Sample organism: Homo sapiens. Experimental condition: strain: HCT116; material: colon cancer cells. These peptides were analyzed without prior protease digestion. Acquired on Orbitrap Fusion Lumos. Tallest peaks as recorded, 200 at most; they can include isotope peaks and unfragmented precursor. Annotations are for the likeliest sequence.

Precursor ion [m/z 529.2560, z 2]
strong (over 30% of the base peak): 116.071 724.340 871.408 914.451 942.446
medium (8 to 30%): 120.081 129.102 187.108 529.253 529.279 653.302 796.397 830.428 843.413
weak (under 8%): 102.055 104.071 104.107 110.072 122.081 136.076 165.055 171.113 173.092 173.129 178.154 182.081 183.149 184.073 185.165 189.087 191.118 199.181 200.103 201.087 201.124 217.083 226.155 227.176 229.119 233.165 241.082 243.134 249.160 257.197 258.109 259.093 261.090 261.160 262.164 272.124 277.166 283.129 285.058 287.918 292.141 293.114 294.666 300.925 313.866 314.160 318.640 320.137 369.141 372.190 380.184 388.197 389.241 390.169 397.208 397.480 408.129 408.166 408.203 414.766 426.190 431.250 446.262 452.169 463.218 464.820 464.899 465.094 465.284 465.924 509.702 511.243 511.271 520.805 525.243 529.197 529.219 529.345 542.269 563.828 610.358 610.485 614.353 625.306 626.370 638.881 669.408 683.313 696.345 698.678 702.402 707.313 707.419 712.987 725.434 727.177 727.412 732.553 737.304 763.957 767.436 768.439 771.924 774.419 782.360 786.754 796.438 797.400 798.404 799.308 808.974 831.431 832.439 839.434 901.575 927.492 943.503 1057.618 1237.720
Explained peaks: y1 116.071 | y2 187.108 | b2 241.082 | b3 369.141 | b4 525.243 | b5 653.302 | b6 724.340 | b7 871.408 | b8 942.446 | b5-NH3++ 318.640 | b6-NH3 707.313 | b8-NH3++ 463.218 | a5 625.306 | a6 696.345 | a7 843.413 | a8 914.451 | int. QA 200.103 | int. EQ 258.109 | int. EQRQ 542.269 | immonium E 102.055 | immonium F 120.081
Suggested sequence: [-17.0265]-QEQRQAFAP (confidence 0.99)
Intensity explained: 60%; Protein's organism: Homo sapiens; Observed mass: 1056.497 Da